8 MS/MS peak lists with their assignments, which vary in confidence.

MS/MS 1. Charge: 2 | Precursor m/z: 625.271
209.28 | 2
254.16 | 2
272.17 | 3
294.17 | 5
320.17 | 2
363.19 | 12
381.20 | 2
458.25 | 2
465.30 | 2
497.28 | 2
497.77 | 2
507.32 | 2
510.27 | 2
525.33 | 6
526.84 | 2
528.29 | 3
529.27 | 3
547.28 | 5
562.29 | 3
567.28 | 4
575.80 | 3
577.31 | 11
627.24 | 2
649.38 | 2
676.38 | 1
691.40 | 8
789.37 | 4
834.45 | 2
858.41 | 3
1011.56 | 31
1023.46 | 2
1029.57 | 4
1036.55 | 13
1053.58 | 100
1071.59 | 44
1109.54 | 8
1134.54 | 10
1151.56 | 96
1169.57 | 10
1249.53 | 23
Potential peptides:
* RHS[Phospho]PS[Phospho]PRPR - very likely
Explained intensity: 16%
Stretches of unproven order: R1-H2, P4-S5, P6-R7, P8-R9
Assigned peaks: 254.16 [y2-H2O]; 272.17 [y2]; 294.17 [b2]; 363.19 [b3-H3PO4]; 525.33 [y4]; 627.24 [b5-H3PO4]; 691.40 [y6-H3PO4]; 789.37 [y6]; 858.41 [y7-H3PO4]; 1249.53 [precursor]

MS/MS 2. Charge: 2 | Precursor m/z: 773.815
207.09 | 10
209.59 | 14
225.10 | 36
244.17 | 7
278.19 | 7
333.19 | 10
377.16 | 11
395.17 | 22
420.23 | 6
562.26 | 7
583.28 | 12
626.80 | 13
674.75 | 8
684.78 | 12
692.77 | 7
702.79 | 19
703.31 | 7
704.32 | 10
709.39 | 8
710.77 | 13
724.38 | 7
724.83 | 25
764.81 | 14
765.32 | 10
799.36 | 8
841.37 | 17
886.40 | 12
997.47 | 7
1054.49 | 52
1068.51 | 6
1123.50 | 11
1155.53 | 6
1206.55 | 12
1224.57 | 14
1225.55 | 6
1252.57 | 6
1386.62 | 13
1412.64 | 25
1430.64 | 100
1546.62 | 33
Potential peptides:
* HSTS[Phospho]PASSEYSWK - near certain
Explained intensity: 44%
Stretches of unproven order: H1-S2, T3-S4, P5-A6, S8-E9, W12-K13
Assigned peaks: 207.09 [b2-H2O]; 225.10 [b2]; 333.19 [y2]; 395.17 [b4-H3PO4]; 420.23 [y3]; 562.26 [y10-H3PO4++]; 583.28 [y4]; 724.83 [precursor-H3PO4++]; 764.81 [precursor-H2O++]; 799.36 [y6]; 886.40 [y7]; 1054.49 [y9]; 1123.50 [y10-H3PO4]; 1224.57 [y11-H3PO4]; 1546.62 [precursor]

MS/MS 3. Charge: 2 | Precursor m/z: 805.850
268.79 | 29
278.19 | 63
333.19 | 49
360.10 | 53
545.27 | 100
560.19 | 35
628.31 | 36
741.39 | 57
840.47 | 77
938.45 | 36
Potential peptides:
* AEDEDIVLT[Phospho]PDGTR - very likely
Explained intensity: 83%
Stretches of unproven order: A1-D5, V7-T9, P10-D11, G12-R14
Assigned peaks: 333.19 [y3]; 360.10 [internal-DED]; 545.27 [y5]; 560.19 [b5]; 628.31 [y6-H3PO4]; 741.39 [y7-H3PO4]; 840.47 [y8-H3PO4]; 938.45 [y8]

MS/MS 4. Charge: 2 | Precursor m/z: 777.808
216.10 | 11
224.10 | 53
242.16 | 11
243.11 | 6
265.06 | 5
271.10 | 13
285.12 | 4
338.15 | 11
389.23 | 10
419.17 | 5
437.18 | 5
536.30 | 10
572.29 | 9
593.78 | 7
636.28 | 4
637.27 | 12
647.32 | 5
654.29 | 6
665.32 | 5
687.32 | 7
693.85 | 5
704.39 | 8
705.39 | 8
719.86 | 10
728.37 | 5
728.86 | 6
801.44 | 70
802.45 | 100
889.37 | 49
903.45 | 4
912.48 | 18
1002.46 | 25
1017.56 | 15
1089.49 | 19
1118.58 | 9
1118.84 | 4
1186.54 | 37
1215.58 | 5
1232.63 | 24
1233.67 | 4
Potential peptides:
* S[Phospho]SNPSISDDSYFR - toss-up
* SS[Phospho]NPSISDDSYFR - toss-up
Same sequence; the site is what is uncertain.
Assigned peaks (top candidate): 271.10 [b3-H3PO4]; 572.29 [y4]; 593.78 [y10++]; 687.32 [y5]; 889.37 [y7]; 1002.46 [y8]; 1089.49 [y9]; 1186.54 [y10]

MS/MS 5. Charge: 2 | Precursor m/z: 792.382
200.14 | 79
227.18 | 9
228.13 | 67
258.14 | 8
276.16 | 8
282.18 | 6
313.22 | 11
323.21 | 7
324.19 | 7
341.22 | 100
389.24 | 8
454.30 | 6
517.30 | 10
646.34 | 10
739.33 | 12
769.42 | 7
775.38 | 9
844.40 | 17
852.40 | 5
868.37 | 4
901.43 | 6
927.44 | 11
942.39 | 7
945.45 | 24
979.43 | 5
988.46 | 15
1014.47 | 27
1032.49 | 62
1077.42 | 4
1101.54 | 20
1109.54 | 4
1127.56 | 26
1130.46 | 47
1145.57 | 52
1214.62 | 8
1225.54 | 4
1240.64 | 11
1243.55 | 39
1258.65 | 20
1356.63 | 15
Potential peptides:
* NLLLSTS[Phospho]EEQIEK - near certain
Explained intensity: 79%
Stretches of unproven order: N1-L2, S5-T6, E12-K13
Assigned peaks: 200.14 [a2]; 227.18 [internal-LL]; 228.13 [b2]; 258.14 [y2-H2O]; 276.16 [y2]; 313.22 [a3]; 323.21 [b3-H2O]; 324.19 [b3-NH3]; 341.22 [b3]; 389.24 [y3]; 454.30 [b4]; 517.30 [y4]; 646.34 [y5]; 775.38 [y6]; 844.40 [y7-H3PO4]; 942.39 [y7]; 945.45 [y8-H3PO4]; 1032.49 [y9-H3PO4]; 1130.46 [y9]; 1145.57 [y10-H3PO4]; 1225.54 [y10-H2O]; 1243.55 [y10]; 1258.65 [y11-H3PO4]; 1356.63 [y11]

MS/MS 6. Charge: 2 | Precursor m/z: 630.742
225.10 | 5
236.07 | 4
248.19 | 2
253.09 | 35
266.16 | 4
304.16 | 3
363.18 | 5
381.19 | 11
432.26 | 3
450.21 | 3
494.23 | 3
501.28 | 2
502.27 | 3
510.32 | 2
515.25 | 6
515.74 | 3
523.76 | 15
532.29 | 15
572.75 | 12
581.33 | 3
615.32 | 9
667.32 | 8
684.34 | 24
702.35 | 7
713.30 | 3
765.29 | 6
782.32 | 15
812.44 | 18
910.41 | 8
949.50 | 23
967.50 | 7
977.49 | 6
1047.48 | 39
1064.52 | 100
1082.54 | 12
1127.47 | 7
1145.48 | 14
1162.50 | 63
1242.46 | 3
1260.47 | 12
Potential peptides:
* DHKS[Phospho]NS[Phospho]KER - near certain
Explained intensity: 29%
Stretches of unproven order: D1-H2, N5-S6, E8-R9
Assigned peaks: 225.10 [a2]; 253.09 [b2]; 304.16 [y2]; 363.18 [b3-H2O]; 381.19 [b3]; 432.26 [y3]; 450.21 [b4-H3PO4]; 501.28 [y4-H3PO4]; 615.32 [y5-H3PO4]; 713.30 [y5]; 782.32 [y6-H3PO4]; 910.41 [y7-H3PO4]; 1047.48 [y8-H3PO4]; 1260.47 [precursor]

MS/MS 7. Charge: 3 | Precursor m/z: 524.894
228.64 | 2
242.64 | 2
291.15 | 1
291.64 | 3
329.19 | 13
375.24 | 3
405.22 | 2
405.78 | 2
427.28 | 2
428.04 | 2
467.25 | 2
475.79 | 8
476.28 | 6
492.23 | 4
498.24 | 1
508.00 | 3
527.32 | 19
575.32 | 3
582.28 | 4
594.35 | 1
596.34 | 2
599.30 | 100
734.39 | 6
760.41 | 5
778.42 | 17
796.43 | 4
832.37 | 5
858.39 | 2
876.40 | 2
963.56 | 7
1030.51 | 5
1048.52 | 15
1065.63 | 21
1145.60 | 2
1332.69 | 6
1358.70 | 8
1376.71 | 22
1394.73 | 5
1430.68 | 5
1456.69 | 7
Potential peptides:
* RRGNDPLTS[Phospho]S[Phospho]PGR - toss-up
* RRGNDPLT[Phospho]SS[Phospho]PGR - long shot
Same sequence; the site is what is uncertain.
Assigned peaks (top candidate): 242.64 [b4++]; 291.15 [b5-H2O++]; 291.64 [b5-NH3++]; 329.19 [y3]; 405.22 [b7++]; 467.25 [b4-NH3]; 492.23 [precursor-H3PO4+++]; 582.28 [b5-NH3]; 599.30 [b5]; 876.40 [y8-H3PO4]

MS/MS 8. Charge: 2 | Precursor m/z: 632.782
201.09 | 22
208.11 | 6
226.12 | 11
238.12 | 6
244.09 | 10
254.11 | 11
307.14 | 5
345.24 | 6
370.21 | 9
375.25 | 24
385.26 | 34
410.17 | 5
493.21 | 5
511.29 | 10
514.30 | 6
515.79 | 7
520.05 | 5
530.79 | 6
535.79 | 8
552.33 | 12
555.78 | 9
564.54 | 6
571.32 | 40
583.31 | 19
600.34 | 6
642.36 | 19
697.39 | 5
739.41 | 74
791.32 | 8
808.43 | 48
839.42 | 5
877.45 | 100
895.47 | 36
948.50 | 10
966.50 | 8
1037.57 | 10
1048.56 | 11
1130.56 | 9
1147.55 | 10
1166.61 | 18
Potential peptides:
* EAASS[Phospho]PAGEPLR - near certain
Explained intensity: 48%
Stretches of unproven order: E1-A2, A3-S5, P10-R12
Assigned peaks: 201.09 [b2]; 226.12 [internal-PAG]; 254.11 [b3-H2O]; 370.21 [y7++]; 385.26 [y3]; 514.30 [y4]; 571.32 [y5]; 642.36 [y6]; 739.41 [y7]; 808.43 [y8-H3PO4]; 895.47 [y9-H3PO4]; 966.50 [y10-H3PO4]

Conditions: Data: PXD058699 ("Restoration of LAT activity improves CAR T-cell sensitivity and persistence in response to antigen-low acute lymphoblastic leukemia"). The specimen is from Homo sapiens. Digestion enzyme: trypsin. Instrument = Q Exactive HF-X. Note that fragments of known charge are reported as if singly charged.